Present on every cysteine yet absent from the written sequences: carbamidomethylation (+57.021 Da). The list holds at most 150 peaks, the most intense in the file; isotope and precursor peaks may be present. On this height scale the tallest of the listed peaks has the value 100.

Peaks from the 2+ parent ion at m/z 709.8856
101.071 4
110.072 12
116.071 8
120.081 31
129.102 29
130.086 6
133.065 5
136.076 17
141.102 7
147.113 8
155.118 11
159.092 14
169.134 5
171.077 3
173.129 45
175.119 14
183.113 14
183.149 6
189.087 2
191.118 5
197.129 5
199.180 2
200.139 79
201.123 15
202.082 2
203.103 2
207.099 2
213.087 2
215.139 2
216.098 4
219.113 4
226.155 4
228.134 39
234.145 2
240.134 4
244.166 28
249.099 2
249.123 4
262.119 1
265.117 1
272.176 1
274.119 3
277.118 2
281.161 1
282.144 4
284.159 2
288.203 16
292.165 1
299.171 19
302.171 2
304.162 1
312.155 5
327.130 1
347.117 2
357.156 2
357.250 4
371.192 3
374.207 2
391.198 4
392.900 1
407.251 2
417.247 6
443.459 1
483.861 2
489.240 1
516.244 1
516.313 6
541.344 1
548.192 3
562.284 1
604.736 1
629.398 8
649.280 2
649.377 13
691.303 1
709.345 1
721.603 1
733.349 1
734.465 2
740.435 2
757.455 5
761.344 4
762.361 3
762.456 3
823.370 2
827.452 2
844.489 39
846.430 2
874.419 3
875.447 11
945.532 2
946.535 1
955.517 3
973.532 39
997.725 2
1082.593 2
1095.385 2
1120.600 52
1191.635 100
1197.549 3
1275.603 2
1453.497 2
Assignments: 175.119 [y_1 +R] | 288.203 [y_2 +L] | 417.247 [y_3 +E] | 516.313 [y_4 +V] | 629.398 [y_5 +L] | 757.455 [y_6 +Q] | 844.489 [y_7 +S] | 973.532 [y_8 +E] | 1120.600 [y_9 +F] | 1191.635 [y_10 +A] | 228.134 [b_2 +NI] | 299.171 [b_3 +A] | 740.435 [y_6-NH3] | 955.517 [y_8-H2O] | 281.161 [b_3-H2O] | 282.144 [b_3-NH3] | 200.139 [a_2] | 191.118 [internal AF-CO] | 216.098 [internal SQ] | 219.113 [internal AF] | 249.123 [internal FE-CO] | 277.118 [internal FE] | 101.071 [imm(Q)] | 120.081 [imm(F)]
Top candidate: NIAFESQLVELR
Probability correct: 99%
Modifications: none
Matched intensity: 56%
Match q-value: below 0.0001
Protein: COP9 signalosome complex subunit 4 (G4LX41)
Taxon: Schistosoma mansoni
Precursor neutral mass: 1417.757 Da
Stretches of unproven order: N1-I2

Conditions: Organism: Schistosoma mansoni. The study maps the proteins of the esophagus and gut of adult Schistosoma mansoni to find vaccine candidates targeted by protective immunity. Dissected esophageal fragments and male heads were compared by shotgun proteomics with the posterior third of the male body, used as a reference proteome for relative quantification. Sample conditions: material: esophageal fragment; time: adult, 45 days after mouse infection. The digesting enzyme was trypsin.